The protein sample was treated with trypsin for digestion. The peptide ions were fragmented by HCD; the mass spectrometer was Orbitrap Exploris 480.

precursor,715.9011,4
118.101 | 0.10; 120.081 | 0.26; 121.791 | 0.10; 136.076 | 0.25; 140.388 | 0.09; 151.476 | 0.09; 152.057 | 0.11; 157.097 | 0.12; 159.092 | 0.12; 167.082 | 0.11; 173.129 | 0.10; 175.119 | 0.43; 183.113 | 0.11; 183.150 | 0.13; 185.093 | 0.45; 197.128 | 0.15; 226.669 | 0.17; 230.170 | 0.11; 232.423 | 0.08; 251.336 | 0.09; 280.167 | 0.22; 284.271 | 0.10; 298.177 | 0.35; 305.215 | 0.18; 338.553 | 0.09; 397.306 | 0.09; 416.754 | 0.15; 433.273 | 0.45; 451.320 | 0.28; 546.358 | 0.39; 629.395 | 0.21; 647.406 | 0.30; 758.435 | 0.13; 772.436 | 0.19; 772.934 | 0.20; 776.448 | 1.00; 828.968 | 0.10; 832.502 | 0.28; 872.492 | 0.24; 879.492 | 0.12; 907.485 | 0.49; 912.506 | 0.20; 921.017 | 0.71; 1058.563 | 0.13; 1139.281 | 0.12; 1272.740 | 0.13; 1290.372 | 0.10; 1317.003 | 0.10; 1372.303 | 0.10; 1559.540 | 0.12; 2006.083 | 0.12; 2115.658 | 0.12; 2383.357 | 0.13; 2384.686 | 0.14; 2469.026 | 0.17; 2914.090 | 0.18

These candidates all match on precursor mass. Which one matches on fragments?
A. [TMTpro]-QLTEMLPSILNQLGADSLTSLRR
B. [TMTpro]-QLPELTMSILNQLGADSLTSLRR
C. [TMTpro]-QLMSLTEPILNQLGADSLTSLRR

Candidate A: [TMTpro]-QLTEMLPSILNQLGADSLTSLRR. The number of matched b and y ions is 12 for A, 8 for B and 7 for C.

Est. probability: 99%
Annotation:
175.12 y1
832.50 y7
416.75 y7²⁺
772.44 y14²⁺
828.97 y15²⁺
872.49 y16²⁺
921.02 y17²⁺
433.27 b1
546.36 b2
647.41 b3
776.45 b4
907.49 b5
1058.56 y10-NH3
912.51 y17-NH3²⁺
629.40 b3-H2O
758.44 b4-H2O
879.49 a5
157.10 int. PS-CO
167.08 int. PS-H2O
185.09 int. PS
280.17 int. LPS-H2O
298.18 int. LPS
305.22 tag ion
772.93 y14²⁺ isotope